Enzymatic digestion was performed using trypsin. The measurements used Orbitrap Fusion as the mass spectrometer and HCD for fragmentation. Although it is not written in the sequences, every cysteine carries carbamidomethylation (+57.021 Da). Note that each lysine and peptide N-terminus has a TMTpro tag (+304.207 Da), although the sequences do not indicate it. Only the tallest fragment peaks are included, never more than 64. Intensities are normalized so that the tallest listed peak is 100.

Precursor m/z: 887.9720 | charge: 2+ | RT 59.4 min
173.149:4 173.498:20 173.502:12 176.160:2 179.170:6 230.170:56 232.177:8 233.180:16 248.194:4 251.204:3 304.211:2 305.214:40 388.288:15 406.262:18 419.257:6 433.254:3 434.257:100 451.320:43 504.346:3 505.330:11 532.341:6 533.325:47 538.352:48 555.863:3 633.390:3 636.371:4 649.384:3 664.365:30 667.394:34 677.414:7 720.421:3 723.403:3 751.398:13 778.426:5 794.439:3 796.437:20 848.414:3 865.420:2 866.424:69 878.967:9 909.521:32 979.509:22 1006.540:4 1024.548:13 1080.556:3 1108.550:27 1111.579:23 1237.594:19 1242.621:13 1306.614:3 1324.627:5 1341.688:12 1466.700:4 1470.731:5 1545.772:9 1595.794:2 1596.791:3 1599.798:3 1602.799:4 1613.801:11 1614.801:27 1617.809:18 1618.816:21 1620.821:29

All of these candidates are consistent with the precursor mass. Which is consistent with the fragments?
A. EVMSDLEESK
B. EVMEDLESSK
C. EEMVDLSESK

EVMSDLEESK (A).

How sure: 99%
Marked peaks: 451.320 y(1), 538.352 y(2), 667.394 y(3), 796.437 y(4), 909.521 y(5), 1024.548 y(6), 1111.579 y(7), 1242.621 y(8), 1341.688 y(9), 434.257 b(1), 533.325 b(2), 664.365 b(3), 751.398 b(4), 866.424 b(5), 979.509 b(6), 1108.550 b(7), 1237.594 b(8), 1324.627 b(9), 649.384 y(3)-H2O, 778.426 y(4)-H2O, 1006.540 y(6)-H2O, 848.414 b(5)-H2O, 1306.614 b(9)-H2O, 406.262 a(1), 505.330 a(2), 636.371 a(3), 723.403 a(4), 1080.556 a(7), 878.967 prec-H2O²⁺, 305.214 intact tag